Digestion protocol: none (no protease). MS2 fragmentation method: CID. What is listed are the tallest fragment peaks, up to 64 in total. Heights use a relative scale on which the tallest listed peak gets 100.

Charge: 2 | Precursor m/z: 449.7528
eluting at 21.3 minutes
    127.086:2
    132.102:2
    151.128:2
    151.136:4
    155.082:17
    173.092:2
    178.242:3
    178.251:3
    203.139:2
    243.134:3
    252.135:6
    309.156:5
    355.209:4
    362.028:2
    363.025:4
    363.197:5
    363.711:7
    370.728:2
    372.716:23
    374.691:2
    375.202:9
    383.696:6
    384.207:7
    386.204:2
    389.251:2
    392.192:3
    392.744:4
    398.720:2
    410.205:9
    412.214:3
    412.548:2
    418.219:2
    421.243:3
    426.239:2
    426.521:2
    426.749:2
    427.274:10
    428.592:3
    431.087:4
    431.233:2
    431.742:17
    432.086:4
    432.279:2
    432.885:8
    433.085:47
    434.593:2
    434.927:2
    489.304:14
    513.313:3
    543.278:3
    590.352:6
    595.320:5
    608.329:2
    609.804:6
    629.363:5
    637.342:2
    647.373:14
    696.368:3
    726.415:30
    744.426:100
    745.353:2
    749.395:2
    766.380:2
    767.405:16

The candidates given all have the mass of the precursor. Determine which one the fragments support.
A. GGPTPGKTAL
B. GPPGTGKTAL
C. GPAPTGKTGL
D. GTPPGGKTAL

Which one? B, GPPGTGKTAL.

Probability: 99%
Annotated peaks: y1 = 132.102; y2 = 203.139; y4 = 432.279; y5 = 489.304; y6 = 590.352; y7 = 647.373; y8 = 744.426; y8²⁺ = 372.716; y9²⁺ = 421.243; b2 = 155.082; b3 = 252.135; b4 = 309.156; b5 = 410.205; b7 = 595.320; b8 = 696.368; b9 = 767.405; b9²⁺ = 384.207; y7-H2O = 629.363; y8-H2O = 726.415; y8-H2O²⁺ = 363.711; b5-H2O = 392.192; b9-H2O = 749.395; b9-H2O²⁺ = 375.202; a2 = 127.086; internal-TA = 173.092